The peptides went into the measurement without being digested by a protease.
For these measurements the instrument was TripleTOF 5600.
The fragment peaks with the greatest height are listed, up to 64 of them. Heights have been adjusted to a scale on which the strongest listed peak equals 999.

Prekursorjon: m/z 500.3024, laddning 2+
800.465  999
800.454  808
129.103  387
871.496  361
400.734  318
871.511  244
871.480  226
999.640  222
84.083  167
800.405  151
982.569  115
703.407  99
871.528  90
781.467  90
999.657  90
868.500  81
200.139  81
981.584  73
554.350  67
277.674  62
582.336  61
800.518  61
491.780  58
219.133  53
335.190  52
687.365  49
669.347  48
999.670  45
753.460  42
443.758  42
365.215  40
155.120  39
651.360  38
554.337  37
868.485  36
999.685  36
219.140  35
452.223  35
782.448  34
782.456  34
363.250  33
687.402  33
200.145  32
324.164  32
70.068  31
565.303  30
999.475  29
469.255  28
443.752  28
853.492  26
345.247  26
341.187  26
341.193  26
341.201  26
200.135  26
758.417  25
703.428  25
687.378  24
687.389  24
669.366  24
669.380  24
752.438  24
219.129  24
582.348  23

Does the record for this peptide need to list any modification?
Modifications to report: none.

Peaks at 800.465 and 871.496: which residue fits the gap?
Gap: 71.031 | Match: alanine (A) | Residue mass: 71.037

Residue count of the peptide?
9 residues long.

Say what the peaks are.
y2+: 219.133
y6+: 703.407
y7+: 800.465
y7++: 400.734
y8+: 871.496
b2+: 200.139
b7+: 781.467
b8+: 868.500
y7-H2O+: 782.448
y8-H2O+: 853.492
b6-NH3+: 651.360
parent-NH3++: 491.780
internal-PSR: 341.193
internal-PSRQI: 582.336
internal-PSRQIS: 669.366

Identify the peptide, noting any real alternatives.
1. KAPSRQISL (confidence 99%)

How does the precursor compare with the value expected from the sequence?
The expected m/z is 500.3009, making the error +3.0 ppm.

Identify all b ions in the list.
b2, b7 and b8.

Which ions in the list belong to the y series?
y2, y6, y7 and y8.

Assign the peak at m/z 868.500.
Peak at m/z 868.500, assigned b8+: the first 8 residues (KAPSRQIS), charge 1+.